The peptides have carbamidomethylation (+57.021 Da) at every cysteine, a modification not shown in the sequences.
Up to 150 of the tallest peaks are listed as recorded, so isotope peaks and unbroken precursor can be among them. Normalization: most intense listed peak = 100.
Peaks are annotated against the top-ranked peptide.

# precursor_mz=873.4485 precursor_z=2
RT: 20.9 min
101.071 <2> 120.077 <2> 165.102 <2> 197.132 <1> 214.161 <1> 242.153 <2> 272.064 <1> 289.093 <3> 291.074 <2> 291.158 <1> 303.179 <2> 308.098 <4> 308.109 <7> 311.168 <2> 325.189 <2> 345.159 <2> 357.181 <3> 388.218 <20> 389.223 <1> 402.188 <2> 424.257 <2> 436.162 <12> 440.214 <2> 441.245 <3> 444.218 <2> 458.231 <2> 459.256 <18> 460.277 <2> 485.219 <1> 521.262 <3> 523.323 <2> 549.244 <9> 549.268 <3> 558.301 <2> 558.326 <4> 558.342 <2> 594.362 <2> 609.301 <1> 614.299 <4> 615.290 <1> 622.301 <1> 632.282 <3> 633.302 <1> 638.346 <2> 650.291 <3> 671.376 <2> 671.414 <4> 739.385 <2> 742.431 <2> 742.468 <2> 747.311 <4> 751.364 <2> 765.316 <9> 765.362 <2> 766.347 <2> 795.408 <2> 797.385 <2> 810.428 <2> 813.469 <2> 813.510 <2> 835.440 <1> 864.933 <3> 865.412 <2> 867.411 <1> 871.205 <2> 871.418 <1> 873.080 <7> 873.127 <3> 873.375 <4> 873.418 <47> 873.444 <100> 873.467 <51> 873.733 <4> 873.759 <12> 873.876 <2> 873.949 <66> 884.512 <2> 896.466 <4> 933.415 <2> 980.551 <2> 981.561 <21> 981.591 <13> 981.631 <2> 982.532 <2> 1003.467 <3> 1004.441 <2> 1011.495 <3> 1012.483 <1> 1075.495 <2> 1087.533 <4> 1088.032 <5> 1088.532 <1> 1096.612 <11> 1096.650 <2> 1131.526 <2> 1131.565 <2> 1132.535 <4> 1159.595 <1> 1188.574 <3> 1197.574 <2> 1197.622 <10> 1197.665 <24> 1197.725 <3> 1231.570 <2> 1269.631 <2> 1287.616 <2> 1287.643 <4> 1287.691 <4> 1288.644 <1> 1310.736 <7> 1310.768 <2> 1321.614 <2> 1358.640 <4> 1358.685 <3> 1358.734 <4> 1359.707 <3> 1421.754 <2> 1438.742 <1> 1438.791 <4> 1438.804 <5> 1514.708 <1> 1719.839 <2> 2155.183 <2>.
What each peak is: {"873.444": "precursor++", "1197.665": "y13+", "981.561": "y11+", "388.218": "y4+", "459.256": "y5+", "436.162": "b3+", "1096.612": "y12+", "549.244": "b4+", "765.316": "b6+", "308.109": "b2+", "1310.736": "y14+", "671.414": "y7+", "747.311": "b6-H2O+", "558.326": "y6+", "1287.643": "b12+", "1438.791": "y15+", "632.282": "b5-H2O+", "1358.685": "b13+", "864.933": "precursor-NH3++", "441.245": "y5-H2O+", "650.291": "b5+", "1188.574": "b11+", "101.071": "imm Q", "523.323": "int. PAAALV", "1421.754": "y15-NH3+", "1004.441": "b9+", "1075.495": "b10+", "424.257": "int. PAAAL", "884.512": "y10+", "325.189": "int. VAPG", "813.469": "y9+", "933.415": "b8+", "1269.631": "b12-H2O+", "622.301": "a5+", "389.223": "y4+ isotope", "1288.644": "b12+ isotope"}
Assignment: FCQITDPAAALVAPGSK [0.99]
Modified residues: only the fixed ones | Formula: C77H124N20O24S | Precursor mass error: +0.4 ppm | Matched intensity: 44% | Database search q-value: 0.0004 | Order not fixed by the main ion series: F1-C2, P14-K17

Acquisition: Proteins were cut into peptides with trypsin. The instrument in this experiment was TripleTOF 5600.